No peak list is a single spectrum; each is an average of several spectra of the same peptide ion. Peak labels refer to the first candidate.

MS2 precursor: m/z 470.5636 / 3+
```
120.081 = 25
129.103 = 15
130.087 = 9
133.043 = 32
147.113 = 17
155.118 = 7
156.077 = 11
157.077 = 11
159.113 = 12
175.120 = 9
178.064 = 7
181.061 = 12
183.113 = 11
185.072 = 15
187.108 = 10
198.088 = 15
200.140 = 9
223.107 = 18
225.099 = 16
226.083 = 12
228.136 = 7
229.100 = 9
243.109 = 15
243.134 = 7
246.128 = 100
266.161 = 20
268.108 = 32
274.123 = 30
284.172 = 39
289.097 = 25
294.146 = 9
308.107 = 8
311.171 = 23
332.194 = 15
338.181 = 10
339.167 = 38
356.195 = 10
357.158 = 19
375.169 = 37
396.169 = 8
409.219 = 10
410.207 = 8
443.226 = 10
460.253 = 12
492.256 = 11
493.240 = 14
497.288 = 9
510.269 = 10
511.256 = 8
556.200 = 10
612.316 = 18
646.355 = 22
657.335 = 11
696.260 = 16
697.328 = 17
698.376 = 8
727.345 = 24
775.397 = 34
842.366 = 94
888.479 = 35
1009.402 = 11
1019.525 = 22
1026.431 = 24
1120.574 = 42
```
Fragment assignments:
129.103 → y1-H2O
130.087 → y1-NH3
133.043 → a1
147.113 → y1
246.128 → a2
274.123 → b2
332.194 → y3
357.158 → b3-H2O
375.169 → b3
443.226 → y4-NH3
460.253 → y4
646.355 → y6
775.397 → y7
888.479 → y8
Candidates:
- C[Carbamidomethyl]LTM[Oxidation]IESVQGQK (0.99)
Molecular formula: C57H100N16O21S2 | Share of listed intensity explained: 32% | Organism: Escherichia coli | Order taken from the database: C1-L2, S7-V8, G10-Q11

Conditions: Species of origin: Escherichia coli. Method used for fragmentation: HCD.